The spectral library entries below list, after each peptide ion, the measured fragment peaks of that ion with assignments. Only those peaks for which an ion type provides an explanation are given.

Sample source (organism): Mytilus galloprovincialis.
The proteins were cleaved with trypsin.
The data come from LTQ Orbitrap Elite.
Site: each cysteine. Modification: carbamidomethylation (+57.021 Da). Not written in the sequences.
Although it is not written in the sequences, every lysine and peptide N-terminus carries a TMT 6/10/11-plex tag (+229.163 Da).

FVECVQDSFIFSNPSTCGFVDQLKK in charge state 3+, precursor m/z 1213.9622
-----
120.081; 36 "immonium F"
230.170; 40 "tag ion"
235.108; 12 "int SF"
244.093; 13 "int QD"
376.277; 8 "y(1)"
377.238; 18 "b(1)"
476.307; 23 "b(2)"
605.351; 29 "b(3)"
733.532; 11 "y(2)"
737.384; 10 "a(4)"
765.380; 90 "b(4)"
836.446; 14 "a(5)"
864.445; 100 "b(5)"
974.672; 41 "y(4)"
992.502; 30 "b(6)"
1089.698; 24 "y(5)"
1107.534; 63 "b(7)"
1176.560; 23 "b(8)-18"
1188.767; 34 "y(6)"
1194.560; 68 "b(8)"
1313.634; 19 "a(9)"
1341.640; 48 "b(9)"
1392.850; 18 "y(8)"
1454.707; 40 "b(10)"
1552.882; 24 "y(9)"
1601.787; 14 "b(11)"
1670.822; 17 "b(12)-18"
1837.996; 62 "y(12)"
-----
Confidence: firm, 99%

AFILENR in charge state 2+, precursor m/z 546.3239
-----
102.055; 9 "immonium E"
112.087; 4 "immonium R-17"
120.081; 15 "immonium F"
175.119; 30 "y(1)"
230.170; 100 "tag ion"
272.136; 9 "y(2)-17"
273.213; 7 "a(1)"
289.162; 21 "y(2)"
301.208; 8 "b(1)"
420.282; 4 "a(2)"
448.275; 20 "b(2)"
514.262; 5 "y(4)-17"
531.291; 5 "y(4)"
533.367; 11 "a(3)"
561.361; 33 "b(3)"
644.371; 4 "y(5)"
674.444; 18 "b(4)"
791.441; 10 "y(6)"
803.485; 9 "b(5)"
-----
Confidence: firm, 99%

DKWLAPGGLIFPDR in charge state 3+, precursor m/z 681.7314
-----
120.080; 14 "immonium F"
175.119; 37 "y(1)"
212.103; 12 "int PGG"
226.118; 14 "int APG"
230.170; 67 "tag ion"
325.188; 12 "int PGGL"
339.204; 3 "int LAPG"
345.196; 11 "b(1)"
370.172; 14 "y(3)-17"
387.199; 12 "y(3)"
438.272; 9 "int PGGLI"
517.241; 8 "y(4)-17"
534.268; 12 "y(4)"
647.350; 11 "y(5)"
702.456; 6 "b(2)"
728.469; 5 "int KWLA"
817.455; 10 "y(7)"
860.542; 7 "a(3)"
874.476; 25 "y(8)"
888.536; 22 "b(3)"
971.532; 100 "y(9)"
973.623; 5 "a(4)"
1001.617; 15 "b(4)"
1042.568; 41 "y(10)"
1044.662; 5 "a(5)"
1072.655; 9 "b(5)"
1155.650; 17 "y(11)"
1341.729; 15 "y(12)"
1396.824; 8 "b(9)"
-----
Confidence: firm, 99%

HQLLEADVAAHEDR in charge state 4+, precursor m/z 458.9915
-----
101.070; 42 "immonium Q"
102.055; 13 "immonium E"
110.071; 50 "immonium H"
175.119; 43 "y(1)"
230.170; 48 "tag ion"
290.146; 21 "y(2)"
316.114; 13 "int EAD"
339.233; 12 "a(1)"
367.229; 99 "b(1)"
419.188; 26 "y(3)"
495.287; 100 "b(2)"
556.248; 43 "y(4)"
608.373; 36 "b(3)"
627.283; 44 "y(5)"
698.322; 89 "y(6)"
797.386; 31 "y(7)"
983.447; 27 "y(9)"
-----
Confidence: firm, 99%